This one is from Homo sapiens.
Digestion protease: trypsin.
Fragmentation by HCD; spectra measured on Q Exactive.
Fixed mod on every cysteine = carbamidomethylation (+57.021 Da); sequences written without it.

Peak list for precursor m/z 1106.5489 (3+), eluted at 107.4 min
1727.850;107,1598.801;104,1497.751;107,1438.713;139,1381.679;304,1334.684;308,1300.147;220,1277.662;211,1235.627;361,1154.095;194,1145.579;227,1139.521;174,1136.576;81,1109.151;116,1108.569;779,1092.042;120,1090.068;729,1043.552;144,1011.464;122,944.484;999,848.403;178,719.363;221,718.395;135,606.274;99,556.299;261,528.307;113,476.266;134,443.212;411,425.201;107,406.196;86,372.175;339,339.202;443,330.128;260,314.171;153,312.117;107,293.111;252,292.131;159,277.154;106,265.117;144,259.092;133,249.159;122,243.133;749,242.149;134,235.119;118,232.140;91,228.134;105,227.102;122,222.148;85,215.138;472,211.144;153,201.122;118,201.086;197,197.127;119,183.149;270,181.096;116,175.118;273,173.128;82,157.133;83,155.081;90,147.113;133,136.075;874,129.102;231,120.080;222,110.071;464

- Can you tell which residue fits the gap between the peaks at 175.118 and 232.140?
  The peaks are 57.022 apart, matching glycine (G) with residue mass 57.021.

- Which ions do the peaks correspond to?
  {"175.118": "y1 +R", "232.140": "y2 +G", "476.266": "y4 +ML", "718.395": "y6 +LE", "944.484": "y8 +PE", "1043.552": "y9 +V", "1277.662": "y11 +PH", "1334.684": "y12 +G", "1497.751": "y13 +Y", "1598.801": "y14 +T", "1727.850": "y15 +E", "1090.068": "y19^2", "1154.095": "y20^2 +Q", "1235.627": "y21^2 +Y", "1300.147": "y22^2 +E", "1381.679": "y23^2 +Y", "243.133": "b2 +LE", "372.175": "b3 +E", "443.212": "b4 +A", "556.299": "b5 +L", "719.363": "b6 +Y", "848.403": "b7 +E", "1011.464": "b8 +Y", "1139.521": "b9 +Q", "1145.579": "y20-17^2", "425.201": "b4-18", "215.138": "a2", "155.081": "int(GP)", "183.149": "int(PL-28)", "197.127": "int(VP)", "201.086": "int(EA)", "211.144": "int(PL)", "227.102": "int(PE)", "235.119": "int(PH)", "242.149": "int(LQ)", "249.159": "int(LY-28)", "259.092": "int(EE)", "265.117": "int(TY)", "277.154": "int(LY)", "292.131": "int(YQ)", "293.111": "int(YE)", "312.117": "int(EEA-18)", "314.171": "int(EAL)", "330.128": "int(EEA)", "339.202": "int(QPL)", "406.196": "int(LYE)", "110.071": "imm H", "136.075": "imm Y"}

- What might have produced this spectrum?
  LEEALYEYQPLQIETYGPHVPELEMLGR
How sure: firm, 99%